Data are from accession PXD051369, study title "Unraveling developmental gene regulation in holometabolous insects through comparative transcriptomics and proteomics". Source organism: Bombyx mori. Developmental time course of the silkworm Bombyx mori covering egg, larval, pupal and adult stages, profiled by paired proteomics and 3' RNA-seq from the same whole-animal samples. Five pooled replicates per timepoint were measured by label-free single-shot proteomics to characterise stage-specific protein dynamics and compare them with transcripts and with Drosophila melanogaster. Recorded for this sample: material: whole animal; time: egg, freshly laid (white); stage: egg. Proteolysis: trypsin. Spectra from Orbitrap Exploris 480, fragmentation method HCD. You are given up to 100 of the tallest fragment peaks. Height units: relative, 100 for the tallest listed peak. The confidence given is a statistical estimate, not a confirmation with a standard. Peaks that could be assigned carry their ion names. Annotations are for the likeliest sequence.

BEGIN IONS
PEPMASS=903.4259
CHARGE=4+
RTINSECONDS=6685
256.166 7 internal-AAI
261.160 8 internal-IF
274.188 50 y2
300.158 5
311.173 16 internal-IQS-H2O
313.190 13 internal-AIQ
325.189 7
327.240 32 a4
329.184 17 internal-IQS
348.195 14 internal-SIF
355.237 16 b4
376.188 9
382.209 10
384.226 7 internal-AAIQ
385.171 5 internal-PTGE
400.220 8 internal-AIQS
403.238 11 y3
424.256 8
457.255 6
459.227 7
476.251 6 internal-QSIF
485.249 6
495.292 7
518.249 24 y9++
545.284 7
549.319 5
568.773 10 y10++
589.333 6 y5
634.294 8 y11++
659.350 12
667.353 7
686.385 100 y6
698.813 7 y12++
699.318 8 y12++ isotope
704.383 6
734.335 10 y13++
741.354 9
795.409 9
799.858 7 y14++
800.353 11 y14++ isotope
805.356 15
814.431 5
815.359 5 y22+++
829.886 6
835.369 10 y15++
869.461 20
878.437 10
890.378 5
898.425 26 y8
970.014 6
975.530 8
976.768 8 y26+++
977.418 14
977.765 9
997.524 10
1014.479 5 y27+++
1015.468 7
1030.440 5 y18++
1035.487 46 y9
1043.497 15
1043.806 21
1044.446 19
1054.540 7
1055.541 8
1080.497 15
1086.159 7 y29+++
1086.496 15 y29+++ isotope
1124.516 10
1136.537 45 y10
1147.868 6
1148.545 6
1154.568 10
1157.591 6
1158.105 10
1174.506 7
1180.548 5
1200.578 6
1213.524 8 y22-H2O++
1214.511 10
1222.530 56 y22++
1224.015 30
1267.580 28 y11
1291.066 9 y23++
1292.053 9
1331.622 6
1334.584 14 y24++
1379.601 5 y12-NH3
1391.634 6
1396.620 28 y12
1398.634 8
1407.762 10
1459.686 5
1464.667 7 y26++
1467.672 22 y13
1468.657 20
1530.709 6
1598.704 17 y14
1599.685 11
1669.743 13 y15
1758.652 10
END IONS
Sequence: VAAIQSIFISHPTGEMMQAMAEMTHN(-17.03)DPSVEVR
Chance of being right: 0.75
Observed mass: 3609.674 Da